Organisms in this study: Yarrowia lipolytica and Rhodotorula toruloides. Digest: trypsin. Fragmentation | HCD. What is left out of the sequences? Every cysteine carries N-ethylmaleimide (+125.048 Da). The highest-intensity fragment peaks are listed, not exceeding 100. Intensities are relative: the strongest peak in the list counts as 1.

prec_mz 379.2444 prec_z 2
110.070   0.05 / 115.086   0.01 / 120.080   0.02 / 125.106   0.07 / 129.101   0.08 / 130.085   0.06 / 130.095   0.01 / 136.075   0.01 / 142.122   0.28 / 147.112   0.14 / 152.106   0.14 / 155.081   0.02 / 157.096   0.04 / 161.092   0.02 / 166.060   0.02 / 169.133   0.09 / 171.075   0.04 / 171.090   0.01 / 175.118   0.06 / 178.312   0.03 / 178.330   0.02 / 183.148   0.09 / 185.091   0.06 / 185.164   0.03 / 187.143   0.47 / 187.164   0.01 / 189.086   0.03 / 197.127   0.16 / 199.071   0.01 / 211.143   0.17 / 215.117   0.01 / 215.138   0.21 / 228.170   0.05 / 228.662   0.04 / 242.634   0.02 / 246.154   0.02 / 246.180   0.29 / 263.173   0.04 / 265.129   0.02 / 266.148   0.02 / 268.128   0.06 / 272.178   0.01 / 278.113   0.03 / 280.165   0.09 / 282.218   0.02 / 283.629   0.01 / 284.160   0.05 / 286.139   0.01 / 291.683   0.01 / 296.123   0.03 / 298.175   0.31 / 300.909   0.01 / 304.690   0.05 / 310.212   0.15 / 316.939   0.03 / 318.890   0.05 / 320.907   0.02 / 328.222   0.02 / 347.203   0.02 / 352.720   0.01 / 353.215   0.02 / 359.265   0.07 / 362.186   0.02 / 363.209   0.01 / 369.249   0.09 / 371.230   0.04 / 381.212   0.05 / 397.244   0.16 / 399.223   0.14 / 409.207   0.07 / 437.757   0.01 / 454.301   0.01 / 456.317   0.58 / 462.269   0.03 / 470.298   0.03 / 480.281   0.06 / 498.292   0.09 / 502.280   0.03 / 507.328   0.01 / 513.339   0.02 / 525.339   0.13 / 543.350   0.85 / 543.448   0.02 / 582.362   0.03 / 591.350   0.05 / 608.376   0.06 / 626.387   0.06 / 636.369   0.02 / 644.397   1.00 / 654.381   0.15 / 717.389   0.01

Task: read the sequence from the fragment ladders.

Precursor record: m/z 379.2444 | charge 2+ | neutral mass 756.474 Da.

y ladder as read from the C-terminus, with water plus a proton (19.018) as the base:
y1 147.112: +128.094 = K
y2 246.180: +99.068 = V
y3 359.265: +113.085 = L/I
y4 456.317: +97.052 = P
y5 543.350: +87.033 = S
y6 644.397: +101.047 = T
What remains between the final y ion and the whole peptide (MH+)? 113.08 = L/I

Here is the b series, read from the N-terminus and starting from a proton (1.007):
b2 215.138: +214.131 = a gap that could be L/I + T
b4 399.223: +184.085 = a gap that could be P + S
From the last b ion to the whole peptide (MH+ - H2O): 340.25 = a gap, left open

The matching peptide is LTSPLVK; 756.475 Da is its calculated mass. The ladders do not distinguish L from I.

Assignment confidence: 99%
Assignments: 129.101 [y1-H2O]; 130.085 [y1-NH3]; 147.112 [y1]; 157.096 [int(SP-CO)]; 161.092 [int(TS-CO)]; 171.075 [int(TS-H2O)]; 183.148 [int(PL-CO)]; 185.091 [int(SP)]; 187.143 [a2]; 189.086 [int(TS)]; 197.127 [b2-H2O]; 211.143 [int(PL)]; 215.138 [b2]; 228.170 [y2-H2O]; 228.662 [y4^2]; 246.180 [y2]; 263.173 [y5-H2O^2]; 268.128 [int(TSP-H2O)]; 272.178 [y5^2]; 280.165 [int(SPL-H2O)]; 284.160 [b3-H2O]; 286.139 [int(TSP)]; 298.175 [int(SPL)]; 310.212 [int(PLV)]; 359.265 [y3]; 371.230 [a4]; 381.212 [b4-H2O]; 397.244 [int(SPLV)]; 399.223 [b4]; 456.317 [y4]; 525.339 [y5-H2O]; 543.350 [y5]; 626.387 [y6-H2O]; 644.397 [y6]